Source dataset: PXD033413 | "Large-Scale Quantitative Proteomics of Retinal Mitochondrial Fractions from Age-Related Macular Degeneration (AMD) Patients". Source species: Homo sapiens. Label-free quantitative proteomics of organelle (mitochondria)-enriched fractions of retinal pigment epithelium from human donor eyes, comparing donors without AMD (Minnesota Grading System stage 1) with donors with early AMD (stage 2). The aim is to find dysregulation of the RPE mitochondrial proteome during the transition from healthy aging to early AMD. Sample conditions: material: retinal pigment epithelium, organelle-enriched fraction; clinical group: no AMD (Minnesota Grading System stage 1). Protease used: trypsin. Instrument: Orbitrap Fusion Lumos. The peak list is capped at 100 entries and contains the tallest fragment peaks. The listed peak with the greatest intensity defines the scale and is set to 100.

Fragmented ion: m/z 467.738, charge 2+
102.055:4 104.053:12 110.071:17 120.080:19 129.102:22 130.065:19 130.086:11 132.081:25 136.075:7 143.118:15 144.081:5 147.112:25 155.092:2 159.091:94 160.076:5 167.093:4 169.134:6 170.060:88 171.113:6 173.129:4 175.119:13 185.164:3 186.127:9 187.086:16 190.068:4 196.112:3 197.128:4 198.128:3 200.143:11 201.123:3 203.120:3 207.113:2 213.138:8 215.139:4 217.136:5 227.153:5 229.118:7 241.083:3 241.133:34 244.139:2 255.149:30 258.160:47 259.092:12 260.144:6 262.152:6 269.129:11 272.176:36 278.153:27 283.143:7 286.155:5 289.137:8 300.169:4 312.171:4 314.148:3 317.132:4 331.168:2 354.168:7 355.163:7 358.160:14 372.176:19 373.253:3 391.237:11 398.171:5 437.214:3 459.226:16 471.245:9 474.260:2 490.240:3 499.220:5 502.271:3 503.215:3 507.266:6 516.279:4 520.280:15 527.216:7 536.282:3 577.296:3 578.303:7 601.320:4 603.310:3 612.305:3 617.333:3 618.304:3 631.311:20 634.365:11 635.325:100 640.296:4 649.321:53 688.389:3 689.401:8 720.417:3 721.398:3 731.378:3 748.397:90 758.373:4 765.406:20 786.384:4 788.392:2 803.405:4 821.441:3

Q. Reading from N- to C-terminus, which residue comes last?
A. Lysine, K.

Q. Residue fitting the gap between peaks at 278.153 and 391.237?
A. Delta = 113.084; match: leucine or isoleucine (L/I) (residue mass 113.084).

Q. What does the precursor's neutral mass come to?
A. 933.461 Da, which is the difference m/z − 1.00728 multiplied by 2.

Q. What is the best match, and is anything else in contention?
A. WVEELMK
Reliability: secure
Next best: none

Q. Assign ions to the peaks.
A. 102.055 (imm E); 104.053 (imm M); 129.102 (y1-H2O); 130.086 (y1-NH3); 147.112 (y1); 159.091 (imm W); 258.160 (a2); 260.144 (y2-H2O); 278.153 (y2); 286.155 (b2); 354.168 (int(EEL-H2O)); 358.160 (int(VEE)); 372.176 (int(EEL)); 391.237 (y3); 459.226 (precursor-NH3^2+); 471.245 (int(VEEL)); 502.271 (y4-H2O); 503.215 (int(EELM)); 520.280 (y4); 631.311 (y5-H2O); 649.321 (y5); 748.397 (y6)

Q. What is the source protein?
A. Autotaxin (ENPP2, Q13822), residues 815 to 821.

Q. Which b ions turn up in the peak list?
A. b2.

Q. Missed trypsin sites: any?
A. Missed sites: 0.

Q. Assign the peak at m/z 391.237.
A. At m/z 391.237 the ion is y3, which denotes the last 3 residues (LMK), charge 1+.